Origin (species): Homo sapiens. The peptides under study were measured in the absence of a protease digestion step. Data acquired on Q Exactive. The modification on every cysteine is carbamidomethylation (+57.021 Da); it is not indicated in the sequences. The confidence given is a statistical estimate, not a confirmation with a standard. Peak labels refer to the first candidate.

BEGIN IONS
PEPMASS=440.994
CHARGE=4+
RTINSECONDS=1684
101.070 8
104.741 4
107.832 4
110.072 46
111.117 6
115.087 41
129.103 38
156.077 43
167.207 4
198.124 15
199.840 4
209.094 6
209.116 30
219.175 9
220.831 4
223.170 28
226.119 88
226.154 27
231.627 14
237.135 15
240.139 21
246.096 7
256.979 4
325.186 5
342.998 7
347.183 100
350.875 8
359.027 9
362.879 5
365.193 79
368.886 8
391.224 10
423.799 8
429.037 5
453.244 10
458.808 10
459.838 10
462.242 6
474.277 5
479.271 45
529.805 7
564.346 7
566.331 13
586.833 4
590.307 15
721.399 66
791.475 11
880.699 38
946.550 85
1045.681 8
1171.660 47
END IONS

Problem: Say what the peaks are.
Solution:
* 156.077 = y1
* 721.399 = y6
* 946.550 = y8
* 1171.660 = y10
* 391.224 = y10³⁺
* 237.135 = b2
* 365.193 = b3
* 462.242 = b4
* 231.627 = b4²⁺
* 590.307 = b5
* 347.183 = b3-H2O
* 198.124 = internal QP-CO
* 226.119 = internal QP
* 226.154 = internal PK
* 325.186 = internal VQP
* 453.244 = internal VQPQ
* 566.331 = internal PQVQL
* 101.070 = Q immonium
* 110.072 = H immonium

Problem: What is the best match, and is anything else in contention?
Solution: {"HVQPQPQPKPQVQLH": "firm, 99%"}

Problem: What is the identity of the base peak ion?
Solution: The peak at m/z 347.183 comes from b3-H2O, that is, the first 3 residues (HVQ), charge 1+ after loss of water.

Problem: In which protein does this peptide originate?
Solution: Zyxin (ZYX, Q15942), residues 223 to 237.

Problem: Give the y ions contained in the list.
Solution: y1, y6, y8 and y10.

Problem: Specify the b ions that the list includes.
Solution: b2, b3, b4 and b5.